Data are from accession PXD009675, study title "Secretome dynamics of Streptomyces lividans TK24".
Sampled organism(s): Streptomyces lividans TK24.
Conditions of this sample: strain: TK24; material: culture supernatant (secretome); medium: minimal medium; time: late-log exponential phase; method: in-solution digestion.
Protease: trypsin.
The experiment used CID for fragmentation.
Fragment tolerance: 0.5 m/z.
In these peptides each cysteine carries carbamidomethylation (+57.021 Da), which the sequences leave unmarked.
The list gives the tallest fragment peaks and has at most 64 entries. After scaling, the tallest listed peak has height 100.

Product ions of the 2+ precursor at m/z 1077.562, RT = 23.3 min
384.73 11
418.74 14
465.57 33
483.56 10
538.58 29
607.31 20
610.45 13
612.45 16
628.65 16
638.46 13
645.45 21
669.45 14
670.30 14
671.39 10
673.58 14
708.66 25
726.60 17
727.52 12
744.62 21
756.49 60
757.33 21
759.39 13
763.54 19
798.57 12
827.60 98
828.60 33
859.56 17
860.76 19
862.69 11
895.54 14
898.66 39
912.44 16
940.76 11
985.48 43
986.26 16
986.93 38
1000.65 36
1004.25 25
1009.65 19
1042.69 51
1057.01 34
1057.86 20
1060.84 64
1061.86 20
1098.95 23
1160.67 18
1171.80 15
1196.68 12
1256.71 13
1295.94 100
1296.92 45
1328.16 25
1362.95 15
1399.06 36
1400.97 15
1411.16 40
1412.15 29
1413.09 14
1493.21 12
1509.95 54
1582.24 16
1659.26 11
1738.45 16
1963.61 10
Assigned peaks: 756.49: y8, 827.60: y9 +A, 898.66: y10 +A, 985.48: y11 +S, 1057.01: y12 +A, 1295.94: y15 +PAA, 1411.16: y16 +D, 1509.95: y17 +V, 645.45: b8, 744.62: b9 +V, 859.56: b10 +D, 1098.95: b13 +PAA, 1256.71: b15 +AS, 1399.06: b17 +AA, 726.60: b9-H2O, 1009.65: b12-H2O, 757.33: y8 13C, 828.60: y9 13C, 1057.86: y12 13C, 1296.92: y15 13C, 1412.15: y16 13C
Rank 1: ATATAASAVDPAAASAAPAGLTAAR - 0.90
Share of listed intensity explained: 49%
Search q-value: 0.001
Protein match: NlpC/P60 domain-containing protein (SLIV_14975, A0ABM5R148)
Position in protein: 33-57
Neutral mass: 2153.109 Da
Order taken from the database: A1-A8, P11-A13, P18-R25